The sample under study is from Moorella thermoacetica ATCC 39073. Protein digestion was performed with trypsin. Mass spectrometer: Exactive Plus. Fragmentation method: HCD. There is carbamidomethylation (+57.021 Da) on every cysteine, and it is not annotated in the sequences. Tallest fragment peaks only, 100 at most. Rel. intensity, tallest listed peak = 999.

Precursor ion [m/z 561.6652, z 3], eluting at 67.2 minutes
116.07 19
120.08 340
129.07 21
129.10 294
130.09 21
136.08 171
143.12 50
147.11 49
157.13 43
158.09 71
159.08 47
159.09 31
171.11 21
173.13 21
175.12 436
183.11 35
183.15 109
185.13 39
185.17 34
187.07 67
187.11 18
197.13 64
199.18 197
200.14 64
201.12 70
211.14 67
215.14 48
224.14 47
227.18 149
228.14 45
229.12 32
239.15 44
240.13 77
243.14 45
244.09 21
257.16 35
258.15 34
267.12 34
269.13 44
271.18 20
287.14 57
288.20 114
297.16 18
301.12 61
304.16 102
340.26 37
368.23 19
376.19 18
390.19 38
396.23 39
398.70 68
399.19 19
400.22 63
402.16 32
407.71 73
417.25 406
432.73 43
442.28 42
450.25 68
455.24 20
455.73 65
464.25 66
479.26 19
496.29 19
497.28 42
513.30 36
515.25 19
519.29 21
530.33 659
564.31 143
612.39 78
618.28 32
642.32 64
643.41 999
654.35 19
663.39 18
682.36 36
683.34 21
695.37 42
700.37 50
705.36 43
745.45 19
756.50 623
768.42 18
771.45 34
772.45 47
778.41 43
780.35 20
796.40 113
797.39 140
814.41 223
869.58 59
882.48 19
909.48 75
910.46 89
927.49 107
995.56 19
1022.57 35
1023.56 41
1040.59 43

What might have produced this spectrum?
QKGVTGENLLILLER [0.99]

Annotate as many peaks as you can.
mz,ion
120.08,b2-H2O^2+
158.09,y1-NH3
159.08,int TG
173.13,int VT-CO
175.12,y1
183.11,int VT-H2O
187.07,int GE
199.18,int LL-CO
200.14,int NL-CO
201.12,int VT
215.14,int LE-CO
227.18,int LL
228.14,int NL
239.15,b2-H2O
240.13,b2-NH3
243.14,int LE
244.09,int EN
257.16,b2
258.15,int GVT
287.14,y2-NH3
297.16,b3-NH3
301.12,int GEN
304.16,y2
340.26,int LLI
396.23,b4-NH3
398.70,b8-H2O^2+
399.19,b8-NH3^2+
400.22,y3-NH3
402.16,int TGEN
407.71,b8^2+
417.25,y3
455.24,b9-H2O^2+
455.73,b9-NH3^2+
464.25,b9^2+
496.29,b5-H2O
497.28,b5-NH3
513.30,y4-NH3
530.33,y4
643.41,y5
682.36,b7-H2O
700.37,b7
756.50,y6
796.40,b8-H2O
797.39,b8-NH3
814.41,b8
869.58,y7
909.48,b9-H2O
910.46,b9-NH3
927.49,b9
1022.57,b10-H2O
1023.56,b10-H2O iso1